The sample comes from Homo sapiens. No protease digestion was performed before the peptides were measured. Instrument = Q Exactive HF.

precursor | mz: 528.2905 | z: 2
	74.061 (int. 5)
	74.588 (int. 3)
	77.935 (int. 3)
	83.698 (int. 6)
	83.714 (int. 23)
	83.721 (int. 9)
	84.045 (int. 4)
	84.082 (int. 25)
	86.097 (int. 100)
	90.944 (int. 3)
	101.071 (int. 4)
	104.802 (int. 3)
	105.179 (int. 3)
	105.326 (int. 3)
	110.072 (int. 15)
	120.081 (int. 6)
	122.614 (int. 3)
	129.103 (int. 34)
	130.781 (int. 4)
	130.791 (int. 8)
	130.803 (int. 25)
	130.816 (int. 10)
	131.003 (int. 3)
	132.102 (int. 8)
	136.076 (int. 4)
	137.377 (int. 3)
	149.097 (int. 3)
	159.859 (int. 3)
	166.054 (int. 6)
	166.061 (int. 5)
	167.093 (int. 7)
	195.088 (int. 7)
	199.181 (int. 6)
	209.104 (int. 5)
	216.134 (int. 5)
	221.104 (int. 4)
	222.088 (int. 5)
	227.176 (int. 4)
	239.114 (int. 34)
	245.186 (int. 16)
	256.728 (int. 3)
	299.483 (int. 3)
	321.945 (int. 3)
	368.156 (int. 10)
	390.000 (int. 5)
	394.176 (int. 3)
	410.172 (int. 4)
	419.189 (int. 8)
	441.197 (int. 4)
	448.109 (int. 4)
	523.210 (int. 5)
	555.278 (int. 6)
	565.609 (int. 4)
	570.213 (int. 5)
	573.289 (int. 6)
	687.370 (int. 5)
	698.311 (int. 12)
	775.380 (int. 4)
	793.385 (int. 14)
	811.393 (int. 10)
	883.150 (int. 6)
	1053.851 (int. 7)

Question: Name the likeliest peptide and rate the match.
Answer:
- THEDSKILL, probability 0.99

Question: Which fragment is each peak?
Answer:
86.097,immonium L/I
239.114,b2
84.082,immonium K-NH3
245.186,y2
110.072,immonium H
793.385,b7-H2O
698.311,b6
811.393,b7
368.156,b3
132.102,y1
74.061,a1
570.213,b5
216.134,internal SK
84.045,immonium E-H2O
221.104,b2-H2O
227.176,y2-H2O

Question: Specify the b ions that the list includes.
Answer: b2, b3, b5, b6 and b7.